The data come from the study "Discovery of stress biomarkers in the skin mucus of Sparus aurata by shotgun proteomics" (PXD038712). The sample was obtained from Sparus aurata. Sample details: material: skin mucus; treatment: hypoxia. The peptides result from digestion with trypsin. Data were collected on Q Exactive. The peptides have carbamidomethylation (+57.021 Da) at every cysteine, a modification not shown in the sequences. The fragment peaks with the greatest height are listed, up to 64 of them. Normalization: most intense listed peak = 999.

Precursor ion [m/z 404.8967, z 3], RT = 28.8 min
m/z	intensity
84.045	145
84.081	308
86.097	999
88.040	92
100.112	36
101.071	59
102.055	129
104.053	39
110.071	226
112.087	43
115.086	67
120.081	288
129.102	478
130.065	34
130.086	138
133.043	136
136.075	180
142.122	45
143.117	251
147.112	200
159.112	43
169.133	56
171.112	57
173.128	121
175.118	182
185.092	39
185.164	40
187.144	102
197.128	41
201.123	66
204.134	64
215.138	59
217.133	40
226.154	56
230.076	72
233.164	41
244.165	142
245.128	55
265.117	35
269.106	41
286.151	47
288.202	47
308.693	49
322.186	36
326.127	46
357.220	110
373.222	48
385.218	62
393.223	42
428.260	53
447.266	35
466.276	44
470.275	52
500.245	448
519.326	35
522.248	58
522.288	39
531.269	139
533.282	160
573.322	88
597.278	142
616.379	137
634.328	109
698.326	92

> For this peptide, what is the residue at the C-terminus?
The residue is lysine (K).

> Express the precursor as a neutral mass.
1211.668 Da, where the mass equals 3 times (m/z − 1.00728).

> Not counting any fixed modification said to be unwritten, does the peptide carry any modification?
None to report.

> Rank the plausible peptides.
REVDPPFKPK (prob. 0.99)

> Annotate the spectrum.
147.112: y1 | 244.165: y2 | 519.326: y4 | 616.379: y5 | 308.693: y5²⁺ | 357.220: y6²⁺ | 286.151: b2 | 385.218: b3 | 500.245: b4 | 129.102: y1-H2O | 130.086: y1-NH3 | 226.154: y2-H2O | 373.222: internal PFK | 470.275: internal PPFK | 84.045: imm(E-H2O) | 84.081: imm(K-NH3) | 88.040: imm(D) | 102.055: imm(E) | 112.087: imm(R-NH3) | 120.081: imm(F)

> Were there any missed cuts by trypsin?
The chain stayed uncut after R1, which makes 1.

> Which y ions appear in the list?
y1, y2, y4, y5 and y6.

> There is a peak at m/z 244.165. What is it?
Identity of m/z 244.165: y2 - the last 2 residues (PK), charge 1+.